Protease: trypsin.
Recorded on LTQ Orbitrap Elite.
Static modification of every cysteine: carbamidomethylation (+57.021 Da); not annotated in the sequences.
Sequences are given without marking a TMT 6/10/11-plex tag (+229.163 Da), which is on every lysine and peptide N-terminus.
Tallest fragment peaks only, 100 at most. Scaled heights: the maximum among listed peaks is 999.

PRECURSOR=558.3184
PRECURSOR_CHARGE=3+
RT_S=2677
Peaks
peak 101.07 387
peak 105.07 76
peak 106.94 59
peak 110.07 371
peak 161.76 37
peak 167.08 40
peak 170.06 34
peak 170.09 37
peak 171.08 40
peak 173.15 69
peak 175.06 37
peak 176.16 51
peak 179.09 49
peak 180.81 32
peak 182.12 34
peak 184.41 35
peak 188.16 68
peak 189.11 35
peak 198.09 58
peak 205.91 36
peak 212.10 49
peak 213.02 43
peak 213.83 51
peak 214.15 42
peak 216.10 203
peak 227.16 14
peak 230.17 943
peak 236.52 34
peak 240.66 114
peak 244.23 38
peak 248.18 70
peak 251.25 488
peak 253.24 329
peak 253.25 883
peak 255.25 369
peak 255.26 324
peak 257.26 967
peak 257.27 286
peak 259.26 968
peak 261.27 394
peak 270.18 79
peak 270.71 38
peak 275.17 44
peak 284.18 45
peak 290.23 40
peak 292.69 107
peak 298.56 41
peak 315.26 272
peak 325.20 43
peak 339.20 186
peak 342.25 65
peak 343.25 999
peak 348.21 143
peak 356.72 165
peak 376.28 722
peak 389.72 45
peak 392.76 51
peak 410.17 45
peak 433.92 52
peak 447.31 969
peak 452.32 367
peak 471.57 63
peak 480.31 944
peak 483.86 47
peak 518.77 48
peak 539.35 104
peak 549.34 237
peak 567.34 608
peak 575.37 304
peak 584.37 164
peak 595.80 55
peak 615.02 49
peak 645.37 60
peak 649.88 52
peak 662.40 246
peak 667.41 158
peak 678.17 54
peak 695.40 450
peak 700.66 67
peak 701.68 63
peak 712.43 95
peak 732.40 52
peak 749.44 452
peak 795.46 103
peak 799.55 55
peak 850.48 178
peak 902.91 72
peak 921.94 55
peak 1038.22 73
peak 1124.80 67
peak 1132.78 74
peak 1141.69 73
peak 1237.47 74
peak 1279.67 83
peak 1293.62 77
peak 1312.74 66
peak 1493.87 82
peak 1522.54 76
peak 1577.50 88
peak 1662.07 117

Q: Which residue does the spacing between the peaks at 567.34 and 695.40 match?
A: That is a gap of 128.06, so it matches glutamine (Q) (residue mass 128.06).

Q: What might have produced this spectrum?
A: IHSQQTSSQAK
Assignment confidence: firm
Runners-up: n/a

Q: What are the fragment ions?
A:
343.25,b1
447.31,y2
480.31,b2
230.17,whole tag
376.28,y1
567.34,b3
749.44,y5
695.40,b4
101.07,Imm-Q
110.07,Imm-H
452.32,a2
575.37,y3
315.26,a1
662.40,y4
549.34,b3-H2O
216.10,int. SQ
339.20,b4-H2O^2+
850.48,y6
667.41,a4
348.21,b4^2+
240.66,b2^2+
539.35,a3
645.37,y4-NH3
198.09,int. SQ-H2O
732.40,y5-NH3
284.18,b3^2+
275.17,b3-H2O^2+

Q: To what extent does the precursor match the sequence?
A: The computed m/z is 558.3176; the error is therefore +1.4 ppm.

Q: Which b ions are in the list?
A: b1, b2, b3 and b4.

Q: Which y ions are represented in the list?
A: y1, y2, y3, y4, y5 and y6.